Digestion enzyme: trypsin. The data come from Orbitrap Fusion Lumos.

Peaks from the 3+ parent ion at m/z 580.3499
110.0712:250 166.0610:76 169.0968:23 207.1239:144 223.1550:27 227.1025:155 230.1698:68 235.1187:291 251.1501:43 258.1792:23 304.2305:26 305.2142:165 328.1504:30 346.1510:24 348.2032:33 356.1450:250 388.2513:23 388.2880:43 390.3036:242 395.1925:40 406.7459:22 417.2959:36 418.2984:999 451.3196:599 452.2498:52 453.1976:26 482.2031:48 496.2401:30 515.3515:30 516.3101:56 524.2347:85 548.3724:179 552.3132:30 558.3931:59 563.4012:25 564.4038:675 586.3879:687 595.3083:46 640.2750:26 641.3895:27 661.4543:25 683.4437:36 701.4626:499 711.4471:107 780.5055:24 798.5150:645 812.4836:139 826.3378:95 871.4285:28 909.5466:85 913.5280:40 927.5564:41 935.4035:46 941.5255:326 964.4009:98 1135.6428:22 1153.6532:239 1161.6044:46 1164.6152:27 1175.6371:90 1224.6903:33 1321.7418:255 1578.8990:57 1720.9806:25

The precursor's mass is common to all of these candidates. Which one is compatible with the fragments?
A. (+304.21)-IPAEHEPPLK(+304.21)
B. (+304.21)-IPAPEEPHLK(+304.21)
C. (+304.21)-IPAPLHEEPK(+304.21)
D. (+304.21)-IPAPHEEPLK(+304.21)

B, sequence (+304.21)-IPAPEEPHLK(+304.21). Series b and y, matched ions: 10 for A, 15 for B, 9 for C and 11 for D.

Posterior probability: 99%
Ions assigned:
418.30 → b1
586.39 → b3
564.40 → y2
798.52 → y4
451.32 → y1
701.46 → y3
941.53 → b6
235.12 → int. PH
1321.74 → y9
356.15 → int. PEE
110.07 → immonium H
390.30 → a1
1153.65 → y7
305.21 → tag ion
227.10 → int. PE
207.12 → int. PH-CO
812.48 → b5
1175.64 → b8
524.23 → int. PAPEE
909.55 → y5-H2O
558.39 → a3
251.15 → int. HL
927.56 → y5
913.53 → a6
395.19 → int. PAPE
683.44 → b4
1224.69 → y8
348.20 → int. PHL
515.35 → b2
223.16 → int. HL-CO
453.20 → int. PEEP
780.51 → y4-H2O
169.10 → int. PA
1135.64 → y7-H2O